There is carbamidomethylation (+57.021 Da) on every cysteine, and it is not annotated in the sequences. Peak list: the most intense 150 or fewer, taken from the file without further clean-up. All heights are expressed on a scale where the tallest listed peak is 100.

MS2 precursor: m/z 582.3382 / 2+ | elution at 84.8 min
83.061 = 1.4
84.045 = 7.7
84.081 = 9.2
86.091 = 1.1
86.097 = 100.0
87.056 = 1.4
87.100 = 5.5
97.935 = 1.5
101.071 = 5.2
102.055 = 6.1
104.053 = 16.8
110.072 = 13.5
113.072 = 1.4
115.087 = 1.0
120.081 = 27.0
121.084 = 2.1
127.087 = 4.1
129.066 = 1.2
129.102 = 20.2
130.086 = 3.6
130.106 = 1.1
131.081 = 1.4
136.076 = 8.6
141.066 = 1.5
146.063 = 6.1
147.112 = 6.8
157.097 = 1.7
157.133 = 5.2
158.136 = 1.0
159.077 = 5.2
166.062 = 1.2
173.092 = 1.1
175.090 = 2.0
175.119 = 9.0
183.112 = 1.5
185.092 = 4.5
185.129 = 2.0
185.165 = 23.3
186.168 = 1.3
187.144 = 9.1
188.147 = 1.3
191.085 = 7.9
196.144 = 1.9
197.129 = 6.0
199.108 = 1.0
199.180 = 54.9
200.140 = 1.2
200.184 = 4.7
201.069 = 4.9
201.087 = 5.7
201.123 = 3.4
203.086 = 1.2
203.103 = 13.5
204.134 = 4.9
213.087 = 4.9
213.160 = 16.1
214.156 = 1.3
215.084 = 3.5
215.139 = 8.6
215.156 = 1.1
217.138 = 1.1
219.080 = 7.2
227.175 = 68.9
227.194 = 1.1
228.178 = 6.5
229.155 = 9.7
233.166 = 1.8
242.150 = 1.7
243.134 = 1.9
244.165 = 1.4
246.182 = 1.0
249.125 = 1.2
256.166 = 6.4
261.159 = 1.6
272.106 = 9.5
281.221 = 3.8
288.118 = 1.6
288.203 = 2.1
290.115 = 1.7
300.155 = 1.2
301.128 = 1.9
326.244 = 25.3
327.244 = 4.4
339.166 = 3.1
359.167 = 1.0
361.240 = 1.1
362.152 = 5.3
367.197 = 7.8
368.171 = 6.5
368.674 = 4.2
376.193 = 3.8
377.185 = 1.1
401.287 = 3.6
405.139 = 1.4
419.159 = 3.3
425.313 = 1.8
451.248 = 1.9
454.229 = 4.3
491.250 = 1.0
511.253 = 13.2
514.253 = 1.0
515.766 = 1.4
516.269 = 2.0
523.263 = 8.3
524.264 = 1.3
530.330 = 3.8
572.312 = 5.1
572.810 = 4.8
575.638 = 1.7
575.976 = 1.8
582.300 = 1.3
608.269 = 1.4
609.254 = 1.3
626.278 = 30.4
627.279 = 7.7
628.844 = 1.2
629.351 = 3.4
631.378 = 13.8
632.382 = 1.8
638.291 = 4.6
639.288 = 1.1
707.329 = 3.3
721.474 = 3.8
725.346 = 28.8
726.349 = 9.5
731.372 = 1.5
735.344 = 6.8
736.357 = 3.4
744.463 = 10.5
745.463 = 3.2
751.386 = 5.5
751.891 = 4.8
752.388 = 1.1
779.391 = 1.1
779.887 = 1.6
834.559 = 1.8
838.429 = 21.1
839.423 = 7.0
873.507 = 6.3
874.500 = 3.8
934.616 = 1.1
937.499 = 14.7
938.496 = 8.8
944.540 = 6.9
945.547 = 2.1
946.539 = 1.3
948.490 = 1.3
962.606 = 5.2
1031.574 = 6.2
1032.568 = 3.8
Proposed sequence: LLVIVN(+0.98)GSYGK
Estimated probability: 99%
Alternatives: nothing close
Mods: deamidation on N6; Elemental formula: C54H90N12O16; Cleavages seen: 9 of 10; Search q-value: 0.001; Protein match: Alanine--glyoxylate aminotransferase (NEMVEDRAFT_v1g170730, A7SHM7); Protein positions: 131-141; Order taken from the database: none
Interpreted peaks: 84.08: Imm-K-NH3; 86.10: Imm-L/I; 87.10: Imm-L/I M+1; 129.10: y1-H2O; 130.09: y1-NH3; 130.11: y1-H2O M+1; 136.08: Imm-Y; 147.11: y1; 185.17: internal LV-CO; 186.17: internal LV-CO M+1; 199.18: a2; 200.18: a2 M+1; 204.13: y2; 213.16: internal LV; 227.18: b2; 228.18: b2 M+1; 326.24: b3; 327.24: b3 M+1; 367.20: y3; 425.31: internal LVIV; 454.23: y4; 511.25: y5; 608.27: y6-H2O; 609.25: y6-NH3; 626.28: y6; 627.28: y6 M+1; 707.33: y7-H2O; 725.35: y7; 726.35: y7 M+1; 838.43: y8; 937.50: y9; 938.50: y9 M+1

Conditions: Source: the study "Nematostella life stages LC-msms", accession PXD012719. The analysed material came from Nematostella vectensis. Peptides were produced with trypsin as the protease. These are HCD spectra acquired on Q Exactive.